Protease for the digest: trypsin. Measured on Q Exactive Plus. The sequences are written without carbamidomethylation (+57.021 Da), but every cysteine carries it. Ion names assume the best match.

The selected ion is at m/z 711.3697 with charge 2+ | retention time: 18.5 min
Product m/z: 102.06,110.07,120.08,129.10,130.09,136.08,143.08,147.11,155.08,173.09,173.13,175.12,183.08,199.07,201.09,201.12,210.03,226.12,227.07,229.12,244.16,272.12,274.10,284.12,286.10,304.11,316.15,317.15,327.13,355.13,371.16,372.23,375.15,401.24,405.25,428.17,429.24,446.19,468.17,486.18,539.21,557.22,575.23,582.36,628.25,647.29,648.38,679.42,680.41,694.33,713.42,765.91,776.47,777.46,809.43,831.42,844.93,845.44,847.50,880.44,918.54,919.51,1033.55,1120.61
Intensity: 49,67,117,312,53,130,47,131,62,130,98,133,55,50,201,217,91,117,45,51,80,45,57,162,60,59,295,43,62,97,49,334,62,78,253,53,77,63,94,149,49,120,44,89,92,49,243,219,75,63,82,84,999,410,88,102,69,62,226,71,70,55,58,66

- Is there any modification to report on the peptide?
  No modifications to list.

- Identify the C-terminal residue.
  K, lysine.

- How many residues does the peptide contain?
  Residue count: 14.

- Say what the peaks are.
  147.11 y1
372.23 y3
582.36 y5
679.42 y6
776.47 y7
847.50 y8
918.54 y9
1033.55 y10
1120.61 y11
201.09 b2
575.23 b6
129.10 y1-H2O
130.09 y1-NH3
183.08 b2-H2O
284.12 b3-H2O
371.16 b4-H2O
486.18 b5-H2O
557.22 b6-H2O
628.25 b7-H2O
102.06 a1
173.09 a2
143.08 internal-AA
226.12 internal-PQ
274.10 internal-SDA
286.10 internal-TSD-H2O
304.11 internal-TSD
375.15 internal-ATSD
405.25 internal-PPPL

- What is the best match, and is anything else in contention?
  1. EATSDAAPPPLPQK - 99%